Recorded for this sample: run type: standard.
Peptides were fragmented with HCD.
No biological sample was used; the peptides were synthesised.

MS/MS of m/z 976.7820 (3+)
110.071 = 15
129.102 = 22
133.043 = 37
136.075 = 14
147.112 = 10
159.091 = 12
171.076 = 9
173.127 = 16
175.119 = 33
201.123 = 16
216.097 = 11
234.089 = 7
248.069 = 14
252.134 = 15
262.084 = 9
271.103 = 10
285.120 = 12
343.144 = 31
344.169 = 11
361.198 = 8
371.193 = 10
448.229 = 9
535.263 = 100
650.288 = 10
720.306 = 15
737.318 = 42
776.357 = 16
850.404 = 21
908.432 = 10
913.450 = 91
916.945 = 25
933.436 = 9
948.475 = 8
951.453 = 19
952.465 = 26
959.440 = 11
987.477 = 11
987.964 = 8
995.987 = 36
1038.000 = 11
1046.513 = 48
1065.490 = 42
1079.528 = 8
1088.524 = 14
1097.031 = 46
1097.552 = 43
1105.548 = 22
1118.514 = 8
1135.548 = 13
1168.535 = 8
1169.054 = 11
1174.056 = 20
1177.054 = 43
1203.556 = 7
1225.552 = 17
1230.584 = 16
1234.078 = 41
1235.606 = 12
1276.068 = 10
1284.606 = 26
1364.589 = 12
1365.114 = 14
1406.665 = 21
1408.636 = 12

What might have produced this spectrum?
  LSC(+57.02)TNC(+57.02)TTSAGRNVGNGLNTLSDSSWR (0.99)

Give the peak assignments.
y4 535.263, y20++ 1046.513, y21++ 1097.031, y22++ 1177.054, y9 1065.490, y6 737.318, y23++ 1234.078, immonium C(cam) 133.043, y19++ 995.987, y1 175.119, b3-H2O 343.144, y18++ 952.465, y24++ 1284.606, y17++ 916.945, y7 850.404, y13 1406.665, y8 951.453, y23-NH3++ 1225.552, a2 173.127, b2 201.123, y6-NH3 720.306, int. SC(+57.02) 248.069, y21-NH3++ 1088.524, y25++ 1364.589, y11 1235.606, immonium W 159.091, y2-NH3 344.169, y20-NH3++ 1038.000, int. TN 216.097, y19-NH3++ 987.477, y17-NH3++ 908.432, y5 650.288, b25-NH3++ 1276.068, y8-H2O 933.436, y3 448.229, int. C(+57.02)T 262.084, y2 361.198, y22-NH3++ 1168.535, int. C(+57.02)T-CO 234.089

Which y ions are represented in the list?
y1, y2, y3, y4, y5, y6, y7, y8, y9, y11, y13, y17, y18, y19, y20, y21, y22, y23, y24 and y25.

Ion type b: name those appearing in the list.
b2.

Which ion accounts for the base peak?
Ion: y4. m/z: 535.263. Corresponds to the last 4 residues (SSWR), charge 1+.